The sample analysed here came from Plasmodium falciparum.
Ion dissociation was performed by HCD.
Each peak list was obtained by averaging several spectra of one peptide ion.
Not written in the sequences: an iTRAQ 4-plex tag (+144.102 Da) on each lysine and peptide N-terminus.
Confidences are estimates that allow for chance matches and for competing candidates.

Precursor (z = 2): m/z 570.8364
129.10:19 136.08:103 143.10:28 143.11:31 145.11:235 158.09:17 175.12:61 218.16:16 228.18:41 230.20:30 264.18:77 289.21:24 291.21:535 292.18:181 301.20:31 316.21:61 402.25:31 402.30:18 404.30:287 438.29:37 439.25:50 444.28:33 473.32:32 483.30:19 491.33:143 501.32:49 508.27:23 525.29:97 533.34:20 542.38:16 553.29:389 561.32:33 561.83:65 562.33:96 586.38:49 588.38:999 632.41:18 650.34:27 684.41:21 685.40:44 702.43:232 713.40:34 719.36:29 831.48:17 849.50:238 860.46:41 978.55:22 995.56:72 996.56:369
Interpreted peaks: cleaved tag at 145.11; a1 at 264.18; y1 at 291.21; b1 at 292.18; y2 at 404.30; b2 at 439.25; y3-H2O at 473.32; y3 at 491.33; a3 at 525.29; b3 at 553.29; prec-H2O 2+ at 561.83; prec-NH3 2+ at 562.33; y4 at 588.38; b4 at 650.34; y5-H2O at 684.41; y5-NH3 at 685.40; y5 at 702.43; b5-H2O at 719.36; y6-H2O at 831.48; y6 at 849.50
ID: FFNPSLK (prob. 0.99)
Modified residues: only the fixed ones
Calculated mass: 1139.6583 Da
Matched intensity: 74%
Bond coverage: 6 of 6
Residues the ladder does not order: none